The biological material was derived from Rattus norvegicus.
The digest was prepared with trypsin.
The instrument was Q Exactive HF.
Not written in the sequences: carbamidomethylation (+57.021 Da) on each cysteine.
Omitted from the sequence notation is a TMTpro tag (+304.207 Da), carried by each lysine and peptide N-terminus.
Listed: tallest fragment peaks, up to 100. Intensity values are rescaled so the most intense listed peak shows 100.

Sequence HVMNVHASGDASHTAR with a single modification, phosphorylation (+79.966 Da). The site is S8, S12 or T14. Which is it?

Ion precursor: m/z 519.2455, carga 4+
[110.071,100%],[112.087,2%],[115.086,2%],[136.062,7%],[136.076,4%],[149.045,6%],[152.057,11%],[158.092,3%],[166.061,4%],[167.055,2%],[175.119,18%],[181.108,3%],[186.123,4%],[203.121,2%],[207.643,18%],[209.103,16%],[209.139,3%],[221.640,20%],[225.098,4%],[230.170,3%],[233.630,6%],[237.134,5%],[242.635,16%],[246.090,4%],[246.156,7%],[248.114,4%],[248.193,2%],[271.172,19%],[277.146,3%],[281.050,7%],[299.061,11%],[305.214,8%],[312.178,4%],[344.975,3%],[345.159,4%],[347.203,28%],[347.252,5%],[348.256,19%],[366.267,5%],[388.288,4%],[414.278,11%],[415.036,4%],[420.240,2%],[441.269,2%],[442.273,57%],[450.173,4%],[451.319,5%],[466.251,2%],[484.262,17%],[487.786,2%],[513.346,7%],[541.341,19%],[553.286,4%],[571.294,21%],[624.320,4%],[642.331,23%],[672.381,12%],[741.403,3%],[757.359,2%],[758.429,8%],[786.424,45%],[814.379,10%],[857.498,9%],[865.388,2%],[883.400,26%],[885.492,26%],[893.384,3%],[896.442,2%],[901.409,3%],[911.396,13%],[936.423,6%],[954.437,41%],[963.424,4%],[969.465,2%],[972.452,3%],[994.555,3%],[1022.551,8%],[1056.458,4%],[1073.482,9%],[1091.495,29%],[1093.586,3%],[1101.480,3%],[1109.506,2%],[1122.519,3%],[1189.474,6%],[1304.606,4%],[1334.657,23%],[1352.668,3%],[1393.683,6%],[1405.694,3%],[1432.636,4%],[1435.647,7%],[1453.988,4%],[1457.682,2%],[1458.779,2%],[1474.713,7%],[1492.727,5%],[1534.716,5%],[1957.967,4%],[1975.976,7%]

The site that agrees with y5 at 571.294, y6 at 642.331 and y8 at 814.379 is S8 and not S12. On the basis of y3 at 347.203, y5 at 571.294 and y6 at 642.331, the site that fits is S8, not T14. HVMNVHAS[+79.9663]GDASHTAR, with S8 as the site.

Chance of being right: 0.99
Ions assigned:
175.119,y1
246.156,y2
347.203,y3
484.262,y4
242.635,y4 2+
571.294,y5
642.331,y6
757.359,y7
814.379,y8
1189.474,y11
442.273,b1
221.640,b1 2+
541.341,b2
271.172,b2 2+
672.381,b3
786.424,b4
885.492,b5
1022.551,b6
1093.586,b7
1432.636,b10
158.092,y1-NH3
466.251,y4-H2O
233.630,y4-H2O 2+
553.286,y5-H2O
277.146,y5-H2O 2+
624.320,y6-H2O
883.400,y9-H3PO4
954.437,y10-H3PO4
1091.495,y11-H3PO4
1304.606,y13-H3PO4
1435.647,y14-H3PO4
1534.716,y15-H3PO4
1334.657,b10-H3PO4
1405.694,b11-H3PO4
1492.727,b12-H3PO4
414.278,a1
513.346,a2
758.429,a4
857.498,a5
994.555,a6
181.108,internal HA-CO
209.103,internal HA
209.139,internal VH-CO
225.098,internal SH
237.134,internal VH
246.090,internal MN
345.159,internal VMN
110.071,imm H
112.087,imm R-NH3
305.214,whole tag